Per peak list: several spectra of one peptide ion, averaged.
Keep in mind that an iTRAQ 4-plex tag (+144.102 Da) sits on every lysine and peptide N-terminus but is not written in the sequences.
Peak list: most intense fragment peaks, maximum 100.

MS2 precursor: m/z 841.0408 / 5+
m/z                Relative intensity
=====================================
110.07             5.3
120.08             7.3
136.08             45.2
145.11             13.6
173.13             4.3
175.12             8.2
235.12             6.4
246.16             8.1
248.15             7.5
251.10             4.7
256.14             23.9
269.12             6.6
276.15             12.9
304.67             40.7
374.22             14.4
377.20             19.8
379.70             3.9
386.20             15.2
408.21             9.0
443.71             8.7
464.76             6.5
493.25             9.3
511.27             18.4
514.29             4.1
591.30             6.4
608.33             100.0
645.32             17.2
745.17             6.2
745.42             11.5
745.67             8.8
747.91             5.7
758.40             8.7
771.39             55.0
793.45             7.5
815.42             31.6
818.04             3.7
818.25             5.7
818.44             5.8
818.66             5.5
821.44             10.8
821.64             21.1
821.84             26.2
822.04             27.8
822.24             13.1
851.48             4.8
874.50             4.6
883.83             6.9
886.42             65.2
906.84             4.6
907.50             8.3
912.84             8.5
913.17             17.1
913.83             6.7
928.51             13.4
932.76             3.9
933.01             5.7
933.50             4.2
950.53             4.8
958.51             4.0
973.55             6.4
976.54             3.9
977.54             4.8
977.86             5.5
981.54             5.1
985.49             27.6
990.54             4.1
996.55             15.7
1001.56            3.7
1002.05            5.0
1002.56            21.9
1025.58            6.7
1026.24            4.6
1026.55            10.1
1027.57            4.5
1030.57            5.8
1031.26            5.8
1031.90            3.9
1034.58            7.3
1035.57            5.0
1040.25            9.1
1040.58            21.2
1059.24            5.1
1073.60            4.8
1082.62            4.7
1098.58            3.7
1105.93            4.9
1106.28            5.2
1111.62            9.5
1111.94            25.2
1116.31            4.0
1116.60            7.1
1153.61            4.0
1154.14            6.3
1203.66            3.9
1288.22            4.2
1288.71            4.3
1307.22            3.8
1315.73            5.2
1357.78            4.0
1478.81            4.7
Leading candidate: MTPGNLGIVFGPTLLRPRPTDATVSLSS(+79.97)LVDYPHQAR (prob. 25%); MTPGNLGIVFGPTLLRPRPTDATVSLS(+79.97)SLVDYPHQAR (prob. 20%); MTPGNLGIVFGPTLLRPRPTDATVS(+79.97)LSSLVDYPHQAR (prob. 20%); MTPGNLGIVFGPTLLRPRPT(+79.97)DATVSLSSLVDYPHQAR (prob. 10%)
The doubt is over which residue is modified.
Peak annotations (top candidate): 110.07 is immonium H | 120.08 is immonium F | 136.08 is immonium Y | 145.11 is cleaved tag | 175.12 is y1 | 235.12 is internal-PH | 246.16 is y2 | 248.15 is a1 | 256.14 is y4(2+) | 269.12 is internal-PGN | 276.15 is b1 | 304.67 is y5(2+) | 374.22 is y3 | 377.20 is b2 | 386.20 is y6(2+) | 443.71 is y7(2+) | 493.25 is y8(2+) | 511.27 is y4 | 591.30 is y5-NH3 | 608.33 is y5 | 645.32 is b5 | 758.40 is b6 | 771.39 is y6 | 793.45 is b21(3+) | 815.42 is b7 | 821.44 is precursor-H3PO4(5+) | 821.64 is precursor-H3PO4(5+) iso1 | 821.84 is precursor-H3PO4(5+) iso2 | 822.04 is precursor-H3PO4(5+) iso3 | 883.83 is b24(3+) | 886.42 is y7 | 912.84 is b25(3+) | 913.17 is b25(3+) iso1 | 928.51 is b8 | 950.53 is b26(3+) | 985.49 is y8 | 1027.57 is b9 | 1105.93 is b30(3+) | 1106.28 is b30(3+) iso1

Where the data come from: The origin of the sample is Mus musculus. Fragmentation was carried out by HCD.